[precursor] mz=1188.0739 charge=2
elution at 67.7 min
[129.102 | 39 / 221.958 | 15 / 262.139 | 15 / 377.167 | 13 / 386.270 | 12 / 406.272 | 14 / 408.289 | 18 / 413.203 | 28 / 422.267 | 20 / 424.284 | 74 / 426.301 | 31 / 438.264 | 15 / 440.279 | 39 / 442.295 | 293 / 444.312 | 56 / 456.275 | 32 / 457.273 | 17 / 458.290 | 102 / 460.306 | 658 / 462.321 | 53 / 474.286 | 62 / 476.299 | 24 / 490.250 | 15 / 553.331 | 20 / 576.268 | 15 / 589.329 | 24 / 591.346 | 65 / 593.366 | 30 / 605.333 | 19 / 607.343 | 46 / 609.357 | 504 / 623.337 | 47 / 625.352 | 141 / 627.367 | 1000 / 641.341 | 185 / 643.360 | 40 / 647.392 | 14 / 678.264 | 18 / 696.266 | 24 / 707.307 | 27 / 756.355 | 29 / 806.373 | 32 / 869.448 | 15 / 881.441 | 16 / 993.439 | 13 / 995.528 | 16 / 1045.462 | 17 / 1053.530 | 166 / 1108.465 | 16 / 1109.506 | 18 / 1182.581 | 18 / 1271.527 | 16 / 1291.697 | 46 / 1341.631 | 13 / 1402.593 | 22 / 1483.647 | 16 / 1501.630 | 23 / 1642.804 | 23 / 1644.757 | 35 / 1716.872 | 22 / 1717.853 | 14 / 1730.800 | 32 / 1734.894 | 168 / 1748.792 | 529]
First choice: [Acetyl]-NVVSGKTSAC[Carbamidomethyl]FEPSLDYMVTK, 90%
Formula: C103H163N25O35S2
Theoretical neutral mass: 2374.1185 Da
Precursor mass error: +6.2 ppm
Bond coverage: 6 of 20
Protein's organism: Homo sapiens
Measured neutral mass: 2374.133 Da
Order not shown by the fragments: N1-K6, T7-F11, P13-S14, Y17-K21
Annotation: y_5 641.341, y_6 756.355, y_7 869.448, y_9 1053.530, y_10 1182.581, y_15 1748.792, y_1-18 129.102, y_15-18 1730.800

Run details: Taxon: Homo sapiens. The sample: material: liver tissue; method: LC-MS/MS, Q Exactive HF. Cleaved with trypsin. Fragmentation technique: HCD.